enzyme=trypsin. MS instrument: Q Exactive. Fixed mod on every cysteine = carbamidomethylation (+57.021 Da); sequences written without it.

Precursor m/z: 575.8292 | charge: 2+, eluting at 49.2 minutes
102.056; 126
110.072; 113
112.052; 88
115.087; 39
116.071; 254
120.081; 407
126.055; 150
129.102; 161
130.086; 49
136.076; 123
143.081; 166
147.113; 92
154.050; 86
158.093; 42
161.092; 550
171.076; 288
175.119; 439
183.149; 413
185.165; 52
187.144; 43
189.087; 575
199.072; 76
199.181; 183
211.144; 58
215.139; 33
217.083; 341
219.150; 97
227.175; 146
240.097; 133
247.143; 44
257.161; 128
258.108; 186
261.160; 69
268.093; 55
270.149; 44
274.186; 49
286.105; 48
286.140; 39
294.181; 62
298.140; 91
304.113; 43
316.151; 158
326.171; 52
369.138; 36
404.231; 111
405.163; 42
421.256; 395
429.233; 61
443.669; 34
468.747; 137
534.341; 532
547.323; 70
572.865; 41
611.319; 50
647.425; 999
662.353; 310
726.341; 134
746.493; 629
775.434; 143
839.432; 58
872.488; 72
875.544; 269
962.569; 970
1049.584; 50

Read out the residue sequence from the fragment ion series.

The precursor m/z of 575.8292 at charge 2+ translates to a neutral mass of 1149.644 Da.

Here is the y series, read from the C-terminus and starting from water plus a proton (19.018):
y1 175.119: +156.101 = R
y2 274.186: +99.067 = V
y3 421.256: +147.070 = F
y4 534.341: +113.085 = L/I
y5 647.425: +113.084 = L/I
y6 746.493: +99.068 = V
y7 875.544: +129.051 = E
y8 962.569: +87.025 = S
Remaining mass between the last y ion and MH+: 188.08 = a gap that may be S + T (this step gives no order)

Take a proton (1.007) as the start and read the b series from the N-terminus:
b2 189.087: +188.080 = a gap that may be G + M, or S + T (this step gives no order)
b4 405.163: +216.076 = a gap that may be D + T, or E + S (this step gives no order)

Putting the steps together: [188.080 Da]SEVLLFVR. This is not a full sequence. Any L could be I.

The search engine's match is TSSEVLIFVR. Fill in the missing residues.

TS accounts for the 188.080 gap (calc. 188.080).
Calculated mass 1149.639 Da; observed 1149.644 Da.

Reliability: 0.99
Ion assignments: immonium E 102.056, immonium F 120.081, y1-17 158.093, a2 161.092, b2-18 171.076, y1 175.119, b2 189.087, int. SE-18 199.072, int. LI-28 199.181, int. SE 217.083, int. FV-28 219.150, int. LI 227.175, int. FV 247.143, y2-17 257.161, b3-18 258.108, int. IF 261.160, y2 274.186, int. SSE-18 286.105, int. SEV-18 298.140, int. SSE 304.113, int. SEV 316.151, y3-17 404.231, b4 405.163, y3 421.256, int. SEVL 429.233, y4 534.341, y5 647.425, y6 746.493, y7 875.544, y8 962.569